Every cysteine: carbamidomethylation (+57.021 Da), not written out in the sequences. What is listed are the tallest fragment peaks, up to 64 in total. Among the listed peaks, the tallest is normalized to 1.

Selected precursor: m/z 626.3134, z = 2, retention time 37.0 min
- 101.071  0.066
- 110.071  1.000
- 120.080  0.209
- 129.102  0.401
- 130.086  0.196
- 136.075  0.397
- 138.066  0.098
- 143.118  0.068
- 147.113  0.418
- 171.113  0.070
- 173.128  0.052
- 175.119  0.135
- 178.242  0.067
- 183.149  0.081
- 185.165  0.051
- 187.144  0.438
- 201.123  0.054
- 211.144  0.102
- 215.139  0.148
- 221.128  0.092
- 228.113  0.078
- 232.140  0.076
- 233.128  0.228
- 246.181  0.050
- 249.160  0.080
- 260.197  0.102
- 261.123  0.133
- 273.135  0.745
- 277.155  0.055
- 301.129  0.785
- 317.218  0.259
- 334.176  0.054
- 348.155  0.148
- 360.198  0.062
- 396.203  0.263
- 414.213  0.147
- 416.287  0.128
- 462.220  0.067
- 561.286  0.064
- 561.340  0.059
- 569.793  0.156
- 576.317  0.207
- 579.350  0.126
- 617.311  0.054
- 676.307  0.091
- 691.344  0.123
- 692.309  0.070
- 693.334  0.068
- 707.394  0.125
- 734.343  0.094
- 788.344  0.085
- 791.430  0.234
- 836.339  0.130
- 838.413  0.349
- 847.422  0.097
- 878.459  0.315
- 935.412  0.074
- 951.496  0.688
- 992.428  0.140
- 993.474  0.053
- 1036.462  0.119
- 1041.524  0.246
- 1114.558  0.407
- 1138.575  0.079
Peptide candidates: {"HYIFDCVGLK": "99%"}
Modifications: only the fixed ones
Backbone bonds with an ion: 9 of 9
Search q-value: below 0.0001
Order not fixed by the main ion series: none
Annotation:
mz,ion
110.071,imm(H)
120.080,imm(F)
129.102,y1-H2O
130.086,y1-NH3
136.075,imm(Y)
143.118,int GL-CO
147.113,y1
171.113,int GL
249.160,int YI-CO
260.197,y2
273.135,a2
277.155,int YI
301.129,b2
317.218,y3
396.203,b3-H2O
414.213,b3
416.287,y4
561.286,b4
576.317,y5
617.311,precursor-H2O²⁺
676.307,b5
691.344,y6
836.339,b6
838.413,y7
935.412,b7
951.496,y8
992.428,b8
1114.558,y9
Probably co-isolated: IPYSPDYGIVK (2+), giving b2 211.144, y2 246.181, y5 579.350, y7 791.430, y8 878.459, y9 1041.524, y10 1138.575

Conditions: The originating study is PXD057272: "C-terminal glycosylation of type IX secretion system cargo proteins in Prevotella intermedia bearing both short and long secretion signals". Species of origin: Prevotella intermedia ATCC 25611 = DSM 20706. Experimental condition: strain: ATCC 25611; medium: brain-heart infusion and tryptic soy broth with hemin, vitamin K and cysteine; time: 24 h growth. The proteins underwent trypsin digestion. Instrument of acquisition: Orbitrap Fusion Lumos.